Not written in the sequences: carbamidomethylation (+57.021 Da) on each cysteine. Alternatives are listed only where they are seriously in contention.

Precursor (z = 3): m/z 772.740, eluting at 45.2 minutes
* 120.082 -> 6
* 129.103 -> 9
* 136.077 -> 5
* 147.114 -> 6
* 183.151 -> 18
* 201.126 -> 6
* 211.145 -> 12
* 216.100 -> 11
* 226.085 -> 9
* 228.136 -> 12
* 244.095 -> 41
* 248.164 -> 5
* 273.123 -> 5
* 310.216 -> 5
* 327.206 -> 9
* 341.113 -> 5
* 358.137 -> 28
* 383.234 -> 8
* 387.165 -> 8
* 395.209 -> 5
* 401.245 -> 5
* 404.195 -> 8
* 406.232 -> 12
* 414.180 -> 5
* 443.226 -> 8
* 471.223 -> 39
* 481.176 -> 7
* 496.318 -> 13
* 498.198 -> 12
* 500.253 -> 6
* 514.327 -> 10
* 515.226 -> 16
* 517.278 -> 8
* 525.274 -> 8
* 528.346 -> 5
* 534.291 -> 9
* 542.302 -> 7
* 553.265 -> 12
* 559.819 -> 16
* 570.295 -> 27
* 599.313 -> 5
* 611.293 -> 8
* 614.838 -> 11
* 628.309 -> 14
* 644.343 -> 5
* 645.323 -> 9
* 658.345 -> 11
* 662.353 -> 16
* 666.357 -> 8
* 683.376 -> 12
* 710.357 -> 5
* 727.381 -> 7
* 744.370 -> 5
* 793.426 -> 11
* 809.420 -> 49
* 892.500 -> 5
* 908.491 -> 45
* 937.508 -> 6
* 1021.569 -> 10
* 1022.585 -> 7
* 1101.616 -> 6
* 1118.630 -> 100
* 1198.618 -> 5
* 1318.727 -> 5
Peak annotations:
ion	m/z
Imm-F	120.082
y1-H2O	129.103
y1	147.114
int(PI-CO)	183.151
int(PI)	211.145
a2	216.100
b2-H2O	226.085
int(NL)	228.136
b2	244.095
y2	248.164
int(PIV)	310.216
int(NLV)	327.206
b3-NH3	341.113
b3	358.137
int(FQQ)	404.195
y4	406.232
a4	443.226
b4	471.223
y5	534.291
b5-NH3	553.265
y10++	559.819
b5	570.295
y11-H2O++	614.838
y6-H2O	644.343
y6-NH3	645.323
y6	662.353
b6-NH3	666.357
b6	683.376
y7	809.420
y8	908.491
y9	1021.569
y10-NH3	1101.616
y10	1118.630
Peptide: NENLVITGN(deam)NQPIVFQQGTTK (confidence 35%); alternatively NENLVITGNN(deam)QPIVFQQGTTK (confidence 30%); alternatively NENLVITGNNQ(deam)PIVFQQGTTK (confidence 25%)
Same sequence; the site is what is uncertain.
Protein's organism: Homo sapiens
Precursor neutral mass: 2315.198 Da

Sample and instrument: The sample analysed here came from Homo sapiens. Enzyme used for proteolysis: trypsin. Fragmentation by HCD.